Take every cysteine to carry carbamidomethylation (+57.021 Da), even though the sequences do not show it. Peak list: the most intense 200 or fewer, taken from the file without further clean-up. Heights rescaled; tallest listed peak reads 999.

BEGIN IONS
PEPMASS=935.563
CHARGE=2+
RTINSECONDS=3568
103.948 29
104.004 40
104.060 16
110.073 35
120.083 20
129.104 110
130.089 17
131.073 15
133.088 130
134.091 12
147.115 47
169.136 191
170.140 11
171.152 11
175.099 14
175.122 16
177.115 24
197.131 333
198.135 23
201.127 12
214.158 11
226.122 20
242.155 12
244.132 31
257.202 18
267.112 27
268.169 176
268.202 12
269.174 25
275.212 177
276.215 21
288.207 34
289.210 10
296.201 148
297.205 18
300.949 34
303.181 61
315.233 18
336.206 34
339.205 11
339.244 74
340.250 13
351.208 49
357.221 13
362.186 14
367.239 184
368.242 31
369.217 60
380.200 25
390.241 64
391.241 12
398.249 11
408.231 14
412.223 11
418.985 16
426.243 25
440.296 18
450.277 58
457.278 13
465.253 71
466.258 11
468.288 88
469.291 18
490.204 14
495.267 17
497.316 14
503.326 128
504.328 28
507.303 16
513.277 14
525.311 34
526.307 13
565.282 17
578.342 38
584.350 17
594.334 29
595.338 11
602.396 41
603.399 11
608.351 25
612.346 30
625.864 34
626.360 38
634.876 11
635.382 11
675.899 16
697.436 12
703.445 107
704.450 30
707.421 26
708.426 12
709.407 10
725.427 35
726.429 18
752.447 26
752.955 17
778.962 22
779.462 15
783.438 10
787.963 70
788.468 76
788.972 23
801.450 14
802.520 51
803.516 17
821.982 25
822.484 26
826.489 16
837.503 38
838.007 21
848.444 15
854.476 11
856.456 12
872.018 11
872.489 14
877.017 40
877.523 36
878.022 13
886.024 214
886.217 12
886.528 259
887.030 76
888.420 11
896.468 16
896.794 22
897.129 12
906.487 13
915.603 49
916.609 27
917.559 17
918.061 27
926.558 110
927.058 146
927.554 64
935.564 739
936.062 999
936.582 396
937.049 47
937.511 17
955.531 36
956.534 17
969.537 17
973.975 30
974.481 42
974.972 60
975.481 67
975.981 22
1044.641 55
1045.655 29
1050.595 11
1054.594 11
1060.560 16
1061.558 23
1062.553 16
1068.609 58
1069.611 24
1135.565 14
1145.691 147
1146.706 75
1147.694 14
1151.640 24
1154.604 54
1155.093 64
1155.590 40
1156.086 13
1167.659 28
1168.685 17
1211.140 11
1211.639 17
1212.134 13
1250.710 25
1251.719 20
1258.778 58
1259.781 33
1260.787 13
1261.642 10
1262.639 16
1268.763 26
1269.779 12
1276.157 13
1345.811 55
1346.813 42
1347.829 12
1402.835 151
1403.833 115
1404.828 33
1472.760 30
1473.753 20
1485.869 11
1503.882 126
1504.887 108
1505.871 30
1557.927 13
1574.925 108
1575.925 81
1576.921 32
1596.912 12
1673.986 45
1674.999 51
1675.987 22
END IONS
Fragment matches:
prec²⁺ isotope: 936.062
prec²⁺: 935.564
b2: 197.131
y17²⁺ isotope: 886.528
y17²⁺: 886.024
a2: 169.136
b4: 367.239
y2: 275.212
int. PVA: 268.169
y13: 1402.835
b3: 296.201
y10: 1145.691
prec-H2O²⁺ isotope: 927.058
y4: 503.326
y14: 1503.882
y13 isotope: 1403.833
prec-H2O²⁺: 926.558
y1-H2O: 129.104
y14 isotope: 1504.887
y15: 1574.925
y6: 703.445
b5: 468.288
y15 isotope: 1575.925
y17²⁺ 2nd isotope: 887.030
y15²⁺ isotope: 788.468
a4: 339.244
y15²⁺: 787.963
y3: 390.241
prec-H2O²⁺ 2nd isotope: 927.554
int. PVAT: 369.217
b11: 1068.609
b5-H2O: 450.277
y11: 1258.778
y9: 1044.641
y12: 1345.811
y7: 802.520
y16 isotope: 1674.999
y8: 915.603
y1: 147.115
y16: 1673.986
y12 isotope: 1346.813
y5: 602.396
y17-H2O²⁺: 877.017
y16²⁺: 837.503
y17-H2O²⁺ isotope: 877.523
b10: 955.531
b8: 725.427
b6: 525.311
y13 2nd isotope: 1404.828
y11 isotope: 1259.781
y15 2nd isotope: 1576.921
b4 isotope: 368.242
int. DK: 244.132
b7: 612.346
y6 isotope: 704.450
b7-H2O: 594.334
y4 isotope: 504.328
y8 isotope: 916.609
b8-H2O: 707.421
y14²⁺: 752.447
b13-H2O: 1250.710
int. PVATG: 426.243
int. PVA isotope: 269.174
b11 isotope: 1069.611
b2 isotope: 198.135
y15²⁺ 2nd isotope: 788.972
y15-H2O²⁺: 778.962
y16²⁺ isotope: 838.007
y2 isotope: 276.215
b13-H2O isotope: 1251.719
b3 isotope: 297.205
a5: 440.296
y2-H2O: 257.202
b5 isotope: 469.291
b8 isotope: 726.429
b10 isotope: 956.534
y14²⁺ isotope: 752.955
y1-NH3: 130.089
b10-H2O: 937.511
y7 isotope: 803.516
a7: 584.350
b6-H2O: 507.303
y15-H2O²⁺ isotope: 779.462
int. PVATGS: 513.277
a6: 497.316
int. LDK: 357.221
a4 isotope: 340.250
y11 2nd isotope: 1260.787
y17-H2O²⁺ 2nd isotope: 878.022
b8-H2O isotope: 708.426
y3 isotope: 391.241
a3: 268.202
int. SL: 201.127
a8: 697.436
b11-H2O: 1050.595
b7-H2O isotope: 595.338
a2 isotope: 170.140
y5 isotope: 603.399
y14-H2O: 1485.869
Leading candidate: VPVATGSLTELVTVLDKK, 0.99
Monoisotopic mass: 1869.0823 Da | Backbone bonds with an ion: 17 of 17 | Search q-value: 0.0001 | Protein match: Glyceraldehyde-3-phosphate dehydrogenase (gap, A0A2R7ZY66) | Organism: Carnobacterium divergens | Measured neutral mass: 1869.111 Da | Stretches of unproven order: none

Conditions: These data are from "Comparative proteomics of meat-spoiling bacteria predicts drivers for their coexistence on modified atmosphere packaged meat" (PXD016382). Recorded for this sample: material: bacterial cells; medium: meat simulation medium; time: exponential growth phase. Enzymatic digestion was performed using trypsin. Mass spectrometer Q Exactive HF-X, fragmentation HCD.